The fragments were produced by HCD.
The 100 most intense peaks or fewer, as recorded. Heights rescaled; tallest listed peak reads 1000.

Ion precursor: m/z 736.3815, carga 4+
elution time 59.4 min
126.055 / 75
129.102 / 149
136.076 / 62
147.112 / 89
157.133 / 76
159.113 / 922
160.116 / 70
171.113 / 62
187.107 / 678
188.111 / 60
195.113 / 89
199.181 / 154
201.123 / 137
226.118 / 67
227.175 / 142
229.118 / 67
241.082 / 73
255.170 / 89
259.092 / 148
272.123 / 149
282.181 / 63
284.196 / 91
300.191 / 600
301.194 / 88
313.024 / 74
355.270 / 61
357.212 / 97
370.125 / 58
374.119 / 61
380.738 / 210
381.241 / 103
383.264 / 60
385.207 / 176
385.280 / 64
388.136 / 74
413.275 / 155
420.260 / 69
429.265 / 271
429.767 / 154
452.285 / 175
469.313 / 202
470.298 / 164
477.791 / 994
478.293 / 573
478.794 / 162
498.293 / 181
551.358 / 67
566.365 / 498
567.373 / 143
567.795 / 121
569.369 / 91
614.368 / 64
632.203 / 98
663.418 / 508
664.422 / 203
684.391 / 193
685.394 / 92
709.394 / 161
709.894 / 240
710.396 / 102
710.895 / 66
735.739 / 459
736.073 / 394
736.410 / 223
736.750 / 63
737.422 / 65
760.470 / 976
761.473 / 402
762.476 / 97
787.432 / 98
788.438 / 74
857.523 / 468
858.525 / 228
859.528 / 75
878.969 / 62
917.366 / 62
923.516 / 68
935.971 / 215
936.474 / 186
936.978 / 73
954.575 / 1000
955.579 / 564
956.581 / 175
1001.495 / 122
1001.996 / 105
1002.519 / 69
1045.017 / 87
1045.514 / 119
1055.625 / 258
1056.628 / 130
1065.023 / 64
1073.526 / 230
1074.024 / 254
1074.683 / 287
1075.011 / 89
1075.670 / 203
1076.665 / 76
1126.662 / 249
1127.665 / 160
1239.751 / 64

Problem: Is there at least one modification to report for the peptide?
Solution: No modification to report.

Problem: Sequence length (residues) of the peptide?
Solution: It has 28 residues.

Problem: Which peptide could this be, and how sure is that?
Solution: SVLLGVDLGSMDEEEEIATPPPPPPPKK 99%

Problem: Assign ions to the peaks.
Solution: y9 = 954.575, y9++ = 477.791, y7 = 760.470, a2 = 159.113, b2 = 187.107, b3 = 300.191, y9++ isotope = 478.293, y9 isotope = 955.579, y6 = 663.418, y5 = 566.365, y8 = 857.523, y7 isotope = 761.473, y8++ = 429.265, y10 = 1055.625, y20++ isotope = 1074.024, y11 = 1126.662, y20++ = 1073.526, y8 isotope = 858.525, y17++ = 935.971, y7++ = 380.738, y6 isotope = 664.422, y4 = 469.313, b7 = 684.391, y17++ isotope = 936.474, internal-LGVD = 385.207, b5-H2O = 452.285, y9 2nd isotope = 956.581, b5 = 470.298, y9++ 2nd isotope = 478.794, y11 isotope = 1127.665, b4 = 413.275, internal-LL-CO = 199.181, y8++ isotope = 429.767, y1-H2O = 129.102, internal-GVD = 272.123, internal-EE = 259.092, y5 isotope = 567.373, internal-LL = 227.175, internal-DL-CO = 201.123, y10 isotope = 1056.628, y18++ = 1001.495, y19++ isotope = 1045.514, y18++ isotope = 1001.996, y7++ isotope = 381.241, y7 2nd isotope = 762.476, b7 isotope = 685.394, b6 = 569.369, internal-LLG = 284.196, internal-PP = 195.113, y1 = 147.112, b3 isotope = 301.194, y19++ = 1045.017, y8 2nd isotope = 859.528, internal-EEE = 388.136, y17++ 2nd isotope = 936.978, internal-EE-H2O = 241.082, a2 isotope = 160.116, internal-PPPK = 420.260, b10-H2O = 923.516, b6-H2O = 551.358, internal-DL = 229.118, y12 = 1239.751, a4 = 385.280, internal-PPPPPK = 614.368, b3-H2O = 282.181, internal-LG = 171.113, internal-DEE = 374.119, b2 isotope = 188.111, internal-VLLG = 383.264, internal-EEE-H2O = 370.125

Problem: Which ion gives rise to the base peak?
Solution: The ion y9 gives the peak at m/z 954.575; it corresponds to the last 9 residues (PPPPPPPKK), charge 1+.

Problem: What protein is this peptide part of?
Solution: Stress-induced-phosphoprotein 1 (STIP1, P31948), residues 180 to 207.

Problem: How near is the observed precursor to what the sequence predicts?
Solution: The computed m/z is 736.3821; the error is therefore -0.9 ppm.

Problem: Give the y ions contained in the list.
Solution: y1, y4, y5, y6, y7, y8, y9, y10, y11, y12, y17, y18, y19 and y20.